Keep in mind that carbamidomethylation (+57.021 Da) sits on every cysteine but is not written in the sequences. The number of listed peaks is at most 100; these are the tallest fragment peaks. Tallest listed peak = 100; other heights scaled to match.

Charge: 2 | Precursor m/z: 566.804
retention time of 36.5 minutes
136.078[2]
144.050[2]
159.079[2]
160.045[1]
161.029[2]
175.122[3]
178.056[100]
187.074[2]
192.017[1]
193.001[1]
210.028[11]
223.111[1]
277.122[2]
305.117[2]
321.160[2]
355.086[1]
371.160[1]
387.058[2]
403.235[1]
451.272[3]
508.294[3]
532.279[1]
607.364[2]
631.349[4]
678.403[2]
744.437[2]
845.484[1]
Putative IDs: {"DATTIVEGAGAK": "fairly high, 90%"}
Modified residues: none
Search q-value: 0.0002
Residues the ladder does not order: D1-A2, G8-K12
Matched peaks:
m/z 631.349: y7
m/z 187.074: b2
m/z 744.437: y8
m/z 159.079: a2
m/z 845.484: y9
m/z 371.160: b4-H2O
m/z 532.279: y6
m/z 403.235: y5

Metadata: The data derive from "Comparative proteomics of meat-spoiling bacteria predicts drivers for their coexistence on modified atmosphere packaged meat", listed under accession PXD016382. Recorded for this sample: material: bacterial cells; medium: meat simulation medium; time: exponential growth phase. Digestion was done with trypsin. Which instrument and fragmentation? Q Exactive HF-X and HCD.